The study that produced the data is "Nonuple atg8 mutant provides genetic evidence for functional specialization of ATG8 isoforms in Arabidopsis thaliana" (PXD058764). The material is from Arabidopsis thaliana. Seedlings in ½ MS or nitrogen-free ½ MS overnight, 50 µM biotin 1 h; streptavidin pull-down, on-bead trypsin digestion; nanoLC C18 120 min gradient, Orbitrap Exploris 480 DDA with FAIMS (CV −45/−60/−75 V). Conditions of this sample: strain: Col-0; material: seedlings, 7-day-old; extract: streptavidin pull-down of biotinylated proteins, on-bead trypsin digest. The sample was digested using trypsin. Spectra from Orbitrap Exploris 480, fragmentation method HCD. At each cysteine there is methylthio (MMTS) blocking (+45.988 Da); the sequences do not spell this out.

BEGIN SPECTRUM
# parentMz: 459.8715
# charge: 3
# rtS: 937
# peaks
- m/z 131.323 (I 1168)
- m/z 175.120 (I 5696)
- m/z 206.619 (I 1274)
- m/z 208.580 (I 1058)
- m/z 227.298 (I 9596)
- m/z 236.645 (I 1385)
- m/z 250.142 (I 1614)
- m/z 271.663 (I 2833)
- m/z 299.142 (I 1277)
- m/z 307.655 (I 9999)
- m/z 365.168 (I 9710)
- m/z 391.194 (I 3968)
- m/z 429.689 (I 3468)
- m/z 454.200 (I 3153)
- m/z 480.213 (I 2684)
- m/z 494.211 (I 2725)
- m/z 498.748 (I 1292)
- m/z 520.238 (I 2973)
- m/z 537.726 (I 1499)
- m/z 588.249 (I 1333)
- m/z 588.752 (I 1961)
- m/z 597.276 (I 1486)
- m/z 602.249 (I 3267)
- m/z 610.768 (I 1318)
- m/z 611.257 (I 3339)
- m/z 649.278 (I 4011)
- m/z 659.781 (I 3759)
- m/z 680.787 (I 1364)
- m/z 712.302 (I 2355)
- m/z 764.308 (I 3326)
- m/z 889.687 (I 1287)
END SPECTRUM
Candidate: RRGEDDEESER
Chance of being right: 99%
Molecular formula: C51H84N20O25
Precursor mass error: +0.7 ppm
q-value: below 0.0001
Measured neutral mass: 1376.593 Da
Ions assigned: 175.120 is y1; 250.142 is b4(2+); 299.142 is b5-NH3(2+); 307.655 is b5(2+); 365.168 is b6(2+); 391.194 is y3; 429.689 is b7(2+); 454.200 is precursor-NH3(3+); 494.211 is b8(2+); 520.238 is y4; 537.726 is b9(2+); 597.276 is b5-NH3; 602.249 is b10(2+); 611.257 is y10(2+); 649.278 is y5; 712.302 is b6-NH3; 764.308 is y6